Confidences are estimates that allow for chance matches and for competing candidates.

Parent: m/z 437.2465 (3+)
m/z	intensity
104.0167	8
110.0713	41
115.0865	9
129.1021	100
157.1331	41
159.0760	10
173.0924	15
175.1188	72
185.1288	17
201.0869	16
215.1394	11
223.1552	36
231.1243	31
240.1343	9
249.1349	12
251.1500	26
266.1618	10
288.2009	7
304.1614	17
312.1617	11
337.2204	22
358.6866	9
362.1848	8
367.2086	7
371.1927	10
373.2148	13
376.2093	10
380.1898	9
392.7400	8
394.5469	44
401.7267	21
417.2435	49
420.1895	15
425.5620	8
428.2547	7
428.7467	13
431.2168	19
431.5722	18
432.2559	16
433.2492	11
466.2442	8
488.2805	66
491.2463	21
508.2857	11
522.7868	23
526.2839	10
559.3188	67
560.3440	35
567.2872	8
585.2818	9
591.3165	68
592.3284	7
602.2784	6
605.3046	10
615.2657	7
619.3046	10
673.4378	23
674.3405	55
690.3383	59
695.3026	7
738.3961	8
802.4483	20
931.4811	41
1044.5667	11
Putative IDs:
1. KHIEKDAALER: 0.99
PTMs: none | Calculated mass: 1308.7150 Da | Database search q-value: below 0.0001
Matched peaks: 110.07 imm(H) | 157.13 internal AL-CO | 175.12 y1 | 185.13 internal AL | 223.16 internal HI-CO | 249.13 b2-NH3 | 251.15 internal HI | 266.16 b2 | 304.16 y2 | 371.19 internal DAAL | 376.21 b6++ | 380.19 internal HIE | 394.55 y10+++ | 401.73 y7++ | 417.24 y3 | 431.57 precursor-NH3+++ | 466.24 y8++ | 488.28 y4 | 508.29 b4 | 522.79 y9++ | 559.32 y5 | 591.32 y10++ | 674.34 y6 | 802.45 y7 | 931.48 y8 | 1044.57 y9

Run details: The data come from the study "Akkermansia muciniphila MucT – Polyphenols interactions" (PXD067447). Material from Akkermansia muciniphila ATCC BAA-835 was analysed. Experimental condition: strain: MucT (ATCC BAA-835); material: cells; medium: basal medium; treatment: vehicle control; time: 12 h. Protease for the digest: trypsin. Data were collected with HCD fragmentation on Orbitrap Exploris 480.